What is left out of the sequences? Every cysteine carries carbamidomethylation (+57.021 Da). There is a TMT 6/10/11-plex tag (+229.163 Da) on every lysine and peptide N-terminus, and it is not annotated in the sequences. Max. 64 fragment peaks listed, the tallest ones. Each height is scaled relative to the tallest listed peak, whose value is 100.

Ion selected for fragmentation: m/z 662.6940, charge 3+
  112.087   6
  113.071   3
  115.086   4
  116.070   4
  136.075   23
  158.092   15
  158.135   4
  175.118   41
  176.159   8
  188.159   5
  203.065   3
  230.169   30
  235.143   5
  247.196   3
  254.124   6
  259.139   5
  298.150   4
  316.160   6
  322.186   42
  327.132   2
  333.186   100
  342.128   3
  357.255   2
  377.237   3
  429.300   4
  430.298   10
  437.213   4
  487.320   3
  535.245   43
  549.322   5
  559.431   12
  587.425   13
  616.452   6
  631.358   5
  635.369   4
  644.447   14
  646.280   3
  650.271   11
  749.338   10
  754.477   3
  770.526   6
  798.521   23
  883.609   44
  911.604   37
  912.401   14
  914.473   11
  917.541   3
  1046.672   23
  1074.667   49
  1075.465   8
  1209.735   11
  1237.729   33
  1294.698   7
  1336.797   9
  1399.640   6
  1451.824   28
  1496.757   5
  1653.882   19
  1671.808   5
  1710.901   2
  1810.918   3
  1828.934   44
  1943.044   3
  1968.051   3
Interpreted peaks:
mz,ion
175.12,y1
333.19,y3
535.25,y5
650.27,y6
749.34,y7
912.40,y8
1075.47,y9
1399.64,y13
587.43,b1
644.45,b2
798.52,b4
911.60,b5
1074.67,b6
1237.73,b7
1336.80,b8
1451.82,b9
1653.88,b11
1710.90,b12
158.09,y1-NH3
259.14,y2-NH3
316.16,y3-NH3
559.43,a1
616.45,a2
770.53,a4
883.61,a5
1046.67,a6
1209.74,a7
203.07,internal-DS
327.13,internal-YY
112.09,immonium R-NH3
136.08,immonium Y
230.17,tag ion
Possible peptides:
1. KGPGLYYVDSDGTR - 0.99
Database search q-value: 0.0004
Precursor neutral mass: 1985.060 Da

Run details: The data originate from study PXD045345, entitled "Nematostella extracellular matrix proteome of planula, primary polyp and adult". The analysed material came from Nematostella vectensis. Sample conditions: material: decellularized mesoglea (extracellular matrix). The proteins had been digested by trypsin. Measured on Q Exactive.